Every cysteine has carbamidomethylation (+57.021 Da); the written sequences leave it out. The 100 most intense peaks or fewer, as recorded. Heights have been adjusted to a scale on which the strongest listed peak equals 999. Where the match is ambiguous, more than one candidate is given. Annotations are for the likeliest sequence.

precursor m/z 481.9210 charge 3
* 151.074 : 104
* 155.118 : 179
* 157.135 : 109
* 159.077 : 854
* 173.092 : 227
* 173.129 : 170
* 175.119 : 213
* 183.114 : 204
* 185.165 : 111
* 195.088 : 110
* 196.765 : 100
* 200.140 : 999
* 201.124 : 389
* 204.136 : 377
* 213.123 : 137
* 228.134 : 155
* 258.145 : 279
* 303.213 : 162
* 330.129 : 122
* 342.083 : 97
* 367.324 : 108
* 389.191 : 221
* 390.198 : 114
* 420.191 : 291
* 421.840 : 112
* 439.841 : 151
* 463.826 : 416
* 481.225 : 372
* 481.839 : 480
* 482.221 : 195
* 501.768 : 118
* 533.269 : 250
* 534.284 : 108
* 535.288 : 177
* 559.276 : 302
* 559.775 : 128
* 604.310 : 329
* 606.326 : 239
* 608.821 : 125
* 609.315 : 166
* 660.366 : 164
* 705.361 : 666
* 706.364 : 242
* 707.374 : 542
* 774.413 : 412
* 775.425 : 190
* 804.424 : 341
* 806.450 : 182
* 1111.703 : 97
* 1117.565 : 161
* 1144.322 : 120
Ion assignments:
- 175.119: y1+
- 200.140: a2+
- 228.134: b2+
- 303.213: y2+
- 330.129: internal-VDD
- 501.768: y8++
- 559.276: y9++
- 559.775: y9++ iso1
- 608.821: y10++
- 660.366: y5+
- 774.413: y6+
- 1117.565: y9+
Likeliest peptide: NIVDDINDEIKR, 99%
Modifications: none
Calculated monoisotopic mass: 1442.7365 Da
Precursor mass error: +3.2 ppm
Share of listed intensity explained: 24%
Backbone bonds with an ion: 7 of 11
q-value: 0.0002
Measured neutral mass: 1442.741 Da
Residues the ladder does not order: N1-I2, D5-I6, D8-I10

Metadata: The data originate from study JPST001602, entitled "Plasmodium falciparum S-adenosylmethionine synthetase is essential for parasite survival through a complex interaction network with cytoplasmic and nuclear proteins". Experimental condition: organism: Plasmodium falciparum; strain: NF54; extract: streptavidin pull-down of biotinylated proteins; method: nanoLC-MS/MS Orbitrap Exploris 480 DDA positive mode. Enzyme: trypsin. The spectra were recorded with HCD fragmentation.